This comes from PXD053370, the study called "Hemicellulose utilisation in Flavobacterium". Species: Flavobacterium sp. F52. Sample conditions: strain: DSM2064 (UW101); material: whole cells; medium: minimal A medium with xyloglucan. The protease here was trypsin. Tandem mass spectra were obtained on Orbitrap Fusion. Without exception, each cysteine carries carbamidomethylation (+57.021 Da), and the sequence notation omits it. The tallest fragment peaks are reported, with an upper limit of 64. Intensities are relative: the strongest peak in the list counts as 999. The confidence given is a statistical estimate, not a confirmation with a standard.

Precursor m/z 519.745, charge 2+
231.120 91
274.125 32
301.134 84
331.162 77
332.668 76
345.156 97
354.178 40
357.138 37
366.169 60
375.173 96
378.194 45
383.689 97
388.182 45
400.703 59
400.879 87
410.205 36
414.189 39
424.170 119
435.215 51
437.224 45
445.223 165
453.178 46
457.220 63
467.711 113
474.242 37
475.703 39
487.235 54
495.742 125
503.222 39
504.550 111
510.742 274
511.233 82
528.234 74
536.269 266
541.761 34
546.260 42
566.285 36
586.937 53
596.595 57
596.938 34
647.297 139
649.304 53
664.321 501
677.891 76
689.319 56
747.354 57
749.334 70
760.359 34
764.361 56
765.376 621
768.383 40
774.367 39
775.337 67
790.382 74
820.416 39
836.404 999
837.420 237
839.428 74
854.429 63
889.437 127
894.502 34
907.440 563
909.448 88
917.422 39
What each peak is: {"b3": 274.125, "y7^2+": 332.668, "b4": 375.173, "y4": 378.194, "int TQTG": 388.182, "y5": 435.215, "y10-H2O^2+": 445.223, "b5": 503.222, "precursor-H2O^2+": 510.742, "precursor-NH3^2+": 511.233, "y6": 536.269, "y7-NH3": 647.297, "y7": 664.321, "y8-H2O": 747.354, "y8": 765.376, "y9": 836.404, "y10-H2O": 889.437, "y10": 907.440}
Suggested sequence: MAATQTGSGSK
Estimated probability: 99%
Other contenders: nothing close
PTMs: none | Formula: C40H71N13O17S | Theoretical neutral mass: 1037.4812 Da | Intensity explained: 58% | Neutral mass: 1037.475 Da